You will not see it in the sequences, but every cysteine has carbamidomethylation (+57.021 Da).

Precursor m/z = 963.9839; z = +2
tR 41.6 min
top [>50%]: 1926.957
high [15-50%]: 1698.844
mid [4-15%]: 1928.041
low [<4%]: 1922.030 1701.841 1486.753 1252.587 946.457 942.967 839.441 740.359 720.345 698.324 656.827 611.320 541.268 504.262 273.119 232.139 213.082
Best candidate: IDPDIWVVEIEDRDGR
Probability correct: 0.90
Also possible: n/a
Formula: C84H131N23O29; Calculated mass: 1925.9483 Da; Cleavages seen: 5 of 15; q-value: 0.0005
Peak assignments: 232.14 y(2); 611.32 internal PDIWV; 740.36 b(6); 839.44 b(7); 1486.75 y(12); 1698.84 y(14); 1926.96 precursor

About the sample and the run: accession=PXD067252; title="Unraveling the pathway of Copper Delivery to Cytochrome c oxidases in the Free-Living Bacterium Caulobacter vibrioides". The sample derives from Caulobacter vibrioides NA1000. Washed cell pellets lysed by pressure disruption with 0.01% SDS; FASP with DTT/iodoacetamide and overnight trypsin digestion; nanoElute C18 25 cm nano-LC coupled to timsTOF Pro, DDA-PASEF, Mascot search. Experimental condition: strain: NA1000; material: whole cells. Protein cleavage by trypsin. Instrument of acquisition: timsTOF Pro.